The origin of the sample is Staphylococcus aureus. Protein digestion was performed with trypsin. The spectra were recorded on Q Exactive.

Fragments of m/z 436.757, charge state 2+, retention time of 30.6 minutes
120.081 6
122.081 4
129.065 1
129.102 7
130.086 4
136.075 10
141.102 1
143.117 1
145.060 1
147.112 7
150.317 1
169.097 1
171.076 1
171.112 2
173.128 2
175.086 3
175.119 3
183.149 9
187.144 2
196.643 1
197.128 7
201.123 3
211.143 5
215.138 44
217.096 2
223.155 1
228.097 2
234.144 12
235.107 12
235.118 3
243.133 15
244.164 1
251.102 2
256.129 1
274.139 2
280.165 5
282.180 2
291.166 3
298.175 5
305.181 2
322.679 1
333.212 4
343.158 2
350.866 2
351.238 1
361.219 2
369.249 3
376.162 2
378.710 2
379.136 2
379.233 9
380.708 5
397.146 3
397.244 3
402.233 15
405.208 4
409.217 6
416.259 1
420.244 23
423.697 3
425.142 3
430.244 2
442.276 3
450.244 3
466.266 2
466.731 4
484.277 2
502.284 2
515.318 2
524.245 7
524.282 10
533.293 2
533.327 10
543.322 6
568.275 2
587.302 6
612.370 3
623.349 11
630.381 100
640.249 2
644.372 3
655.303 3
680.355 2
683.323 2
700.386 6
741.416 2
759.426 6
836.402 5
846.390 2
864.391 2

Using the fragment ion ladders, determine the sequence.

The precursor at m/z 436.757, charge 2+, has a neutral mass of 871.499 Da.

Here is the y series, read from the C-terminus and starting from water plus a proton (19.018):
y1 147.112: +128.094 = K
y2 234.144: +87.032 = S
y3 333.212: +99.068 = V
y4 420.244: +87.032 = S
y5 533.327: +113.083 = L/I
y6 630.381: +97.054 = P
y7 759.426: +129.045 = E
MH+ minus the last y ion: 113.08 = L/I

The peptide matched here is LEPISVSK; its mass is calculated as 871.501 Da. Telling L from I takes more than these masses.

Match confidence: 99%
Annotated peaks:
y1 147.11
y2 234.14
y3 333.21
y4 420.24
y5 533.33
y6 630.38
y7 759.43
b2 243.13
y1-H2O 129.10
y1-NH3 130.09
y4-H2O 402.23
y5-H2O 515.32
y6-H2O 612.37
y7-H2O 741.42
a2 215.14
int. IS-CO 173.13
int. PI-CO 183.15
int. IS 201.12
int. PI 211.14
int. SVS-H2O 256.13
int. SVS 274.14
int. PIS-H2O 280.17
int. PIS 298.18
int. PISV 397.24
int. PISVS 484.28